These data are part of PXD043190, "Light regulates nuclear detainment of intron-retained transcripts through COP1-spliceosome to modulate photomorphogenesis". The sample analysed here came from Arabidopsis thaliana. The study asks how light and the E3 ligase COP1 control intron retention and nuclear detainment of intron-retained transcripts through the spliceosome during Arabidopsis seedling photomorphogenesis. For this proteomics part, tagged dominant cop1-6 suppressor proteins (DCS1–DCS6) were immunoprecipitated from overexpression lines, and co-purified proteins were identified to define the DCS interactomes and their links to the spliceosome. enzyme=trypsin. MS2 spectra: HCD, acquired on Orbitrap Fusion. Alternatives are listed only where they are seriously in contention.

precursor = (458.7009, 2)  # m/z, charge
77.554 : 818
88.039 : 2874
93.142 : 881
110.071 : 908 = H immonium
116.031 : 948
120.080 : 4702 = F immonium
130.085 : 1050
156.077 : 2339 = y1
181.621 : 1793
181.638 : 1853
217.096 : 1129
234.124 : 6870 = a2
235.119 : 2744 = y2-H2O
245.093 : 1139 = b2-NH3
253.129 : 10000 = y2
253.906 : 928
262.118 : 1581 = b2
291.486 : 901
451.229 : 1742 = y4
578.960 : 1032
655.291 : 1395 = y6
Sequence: NFGM(ox)PTPH (near certain, 99%)
Formula: C40H57N11O12S | Theoretical neutral mass: 915.3909 Da | Cleavages seen: 4 of 7 | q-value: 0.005 | Termini: one end was not made by the enzyme | Order not shown by the fragments: N1-F2, G3-M4, P5-T6